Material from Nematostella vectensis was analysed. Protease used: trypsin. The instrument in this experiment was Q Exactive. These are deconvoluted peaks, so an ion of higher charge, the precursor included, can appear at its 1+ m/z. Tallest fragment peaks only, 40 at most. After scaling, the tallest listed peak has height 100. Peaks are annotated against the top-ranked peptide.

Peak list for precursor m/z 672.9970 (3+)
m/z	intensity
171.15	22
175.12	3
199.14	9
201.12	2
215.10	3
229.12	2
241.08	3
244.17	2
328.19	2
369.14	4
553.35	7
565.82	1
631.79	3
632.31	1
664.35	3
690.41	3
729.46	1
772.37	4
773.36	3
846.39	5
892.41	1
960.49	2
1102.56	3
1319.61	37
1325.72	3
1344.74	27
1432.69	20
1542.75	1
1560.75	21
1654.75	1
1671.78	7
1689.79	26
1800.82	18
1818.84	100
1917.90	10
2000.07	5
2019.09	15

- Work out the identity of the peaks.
  171.15 = a2 | 175.12 = y1 | 199.14 = b2 | 201.12 = LS internal | 229.12 = VE internal | 328.19 = b3 | 631.79 = y10++ | 772.37 = y6-H2O | 1102.56 = y9 | 1319.61 = y11 | 1432.69 = y12 | 1542.75 = y13-H2O | 1560.75 = y13 | 1671.78 = y14-H2O | 1689.79 = y14 | 1800.82 = y15-H2O | 1818.84 = y15 | 1917.90 = y16

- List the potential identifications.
  VVEEQLGC[Carbamidomethyl]QALSEENRR, 0.99

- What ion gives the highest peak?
  Peak at m/z 1818.84, assigned y15: the last 15 residues (EEQLGCQALSEENRR), charge 1+.

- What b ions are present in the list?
  b2 and b3.

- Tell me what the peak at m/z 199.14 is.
  The peak at m/z 199.14 belongs to b2, i.e. the first 2 residues (VV), charge 1+.